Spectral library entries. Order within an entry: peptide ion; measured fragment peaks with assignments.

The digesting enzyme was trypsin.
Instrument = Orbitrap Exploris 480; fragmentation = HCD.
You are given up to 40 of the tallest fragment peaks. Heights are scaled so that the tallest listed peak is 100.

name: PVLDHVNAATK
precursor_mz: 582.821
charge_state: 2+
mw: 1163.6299
mass: [112.112, 129.102, 130.086, 147.113, 169.133, 183.149, 197.128, 211.144, 248.160, 298.176, 310.212, 327.166, 355.203, 370.706, 372.186, 423.727, 424.221, 425.239, 428.219, 440.250, 441.247, 469.240, 484.761, 504.277, 511.287, 534.297, 537.313, 562.298, 564.314, 565.309, 573.817, 603.345, 661.367, 721.363, 740.404, 846.445, 855.431, 917.483, 968.515, 1067.584]
abundance: [13, 31, 14, 27, 100, 41, 67, 53, 25, 23, 10, 11, 8, 13, 21, 14, 9, 18, 9, 15, 13, 34, 39, 20, 8, 30, 10, 10, 15, 12, 14, 19, 10, 9, 35, 11, 44, 19, 77, 15]
assignment: [null, "y1-18", "y1-17", "y1", "a2", null, "b2", null, "y2", null, "b3", null, null, "y7(2+)", null, "b8(2+)", null, "b4", "y8(2+)", null, null, null, "y9(2+)", "y5", null, "y10(2+)", null, "b5", null, null, "prec-18(2+)", "y6", "b6", null, "y7", "b8", "y8", "b9", "y9", "y10"]
Match confidence: 99%